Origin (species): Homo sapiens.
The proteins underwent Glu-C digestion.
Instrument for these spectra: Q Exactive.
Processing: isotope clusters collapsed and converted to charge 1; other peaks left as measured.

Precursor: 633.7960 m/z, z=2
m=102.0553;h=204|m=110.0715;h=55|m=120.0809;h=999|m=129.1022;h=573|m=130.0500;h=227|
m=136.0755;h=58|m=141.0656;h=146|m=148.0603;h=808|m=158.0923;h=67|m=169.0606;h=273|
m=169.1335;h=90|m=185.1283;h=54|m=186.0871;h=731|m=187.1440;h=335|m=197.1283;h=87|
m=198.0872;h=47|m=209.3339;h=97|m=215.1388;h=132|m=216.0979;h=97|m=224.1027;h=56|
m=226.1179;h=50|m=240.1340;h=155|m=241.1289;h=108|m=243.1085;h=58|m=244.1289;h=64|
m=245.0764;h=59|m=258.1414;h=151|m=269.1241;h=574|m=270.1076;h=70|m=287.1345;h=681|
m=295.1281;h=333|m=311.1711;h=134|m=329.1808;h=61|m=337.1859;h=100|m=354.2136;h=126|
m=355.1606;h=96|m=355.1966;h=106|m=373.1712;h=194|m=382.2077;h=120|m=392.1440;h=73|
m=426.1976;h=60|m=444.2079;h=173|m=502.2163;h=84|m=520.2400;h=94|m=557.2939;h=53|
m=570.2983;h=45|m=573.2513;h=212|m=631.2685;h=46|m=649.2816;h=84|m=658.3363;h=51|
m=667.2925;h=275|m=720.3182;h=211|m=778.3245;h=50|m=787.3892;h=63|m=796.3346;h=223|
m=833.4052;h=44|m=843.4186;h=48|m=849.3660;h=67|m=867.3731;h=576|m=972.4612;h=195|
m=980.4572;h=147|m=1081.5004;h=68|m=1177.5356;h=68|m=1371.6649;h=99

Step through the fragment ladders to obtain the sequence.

The precursor sits at m/z 633.7960 with charge 2+, so the neutral mass is 1265.577 Da.

Reading from the C-terminal end, the y series starts at water plus a proton (19.018):
y1 148.0603: +129.0425 = E
y2 295.1281: +147.0678 = F
y ion 667.2925: +372.1644 = a gap consistent with W + W
y ion 796.3346: +129.0421 = E
y ion 867.3731: +71.0385 = A
y ion 980.4572: +113.0841 = L/I
y ion 1081.5004: +101.0432 = T
Subtract the last y ion from the whole peptide (MH+): 185.08 = possibly A + N, or G + Q (order not shown)

b ions in order from the N-terminus, measured from a proton (1.007):
b2 186.0871: +185.0798 = possibly A + N, or G + Q (order not shown)
b3 287.1345: +101.0474 = T
b ion 843.4186: +556.2841 = a gap that this step does not resolve
b ion 972.4612: +129.0426 = E
Whole peptide (MH+, less water) minus the last b ion: 276.11 = possibly E + F (order not shown)

b 843.4186 plus y 667.2925 differs from the neutral mass plus two protons by 243.12 = possibly D + K, or G + W, or R + S (order not shown)

Putting the steps together: (185.0798 Da)TLAE(243.12 Da)EFE. This is not a full sequence. L is written for L/I.

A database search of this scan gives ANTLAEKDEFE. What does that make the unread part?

AN accounts for the 185.0798 gap (calc. 185.080).
KD accounts for the 243.12 gap (calc. 243.122).
The whole peptide comes to 1265.578 Da, against 1265.577 measured.

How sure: confident
Marked peaks: 120.08: Imm-F, 148.06: y1, 186.09: b2, 287.13: b3, 867.37: y7, 269.12: b3-H2O, 187.14: TL-CO internal, 295.13: y2, 667.29: y5, 169.06: b2-NH3, 130.05: y1-H2O, 796.33: y6, 102.06: Imm-E, 972.46: b9, 373.17: EKD internal, 444.21: AEKD internal, 980.46: y8, 311.17: NTL-H2O internal, 215.14: TL internal, 382.21: b4-H2O, 216.10: NT internal, 355.16: EKD-H2O internal, 520.24: KDEF internal, 197.13: TL-H2O internal, 502.22: EKDE internal, 649.28: y5-H2O, 392.14: DEF internal, 270.11: b3-NH3, 1177.54: y10-H2O, 1081.50: y9, 849.37: y7-H2O, 158.09: a2, 244.13: KD internal, 329.18: NTL internal, 245.08: DE internal, 185.13: LA internal, 778.32: y6-H2O, 843.42: b8, 198.09: NT-H2O internal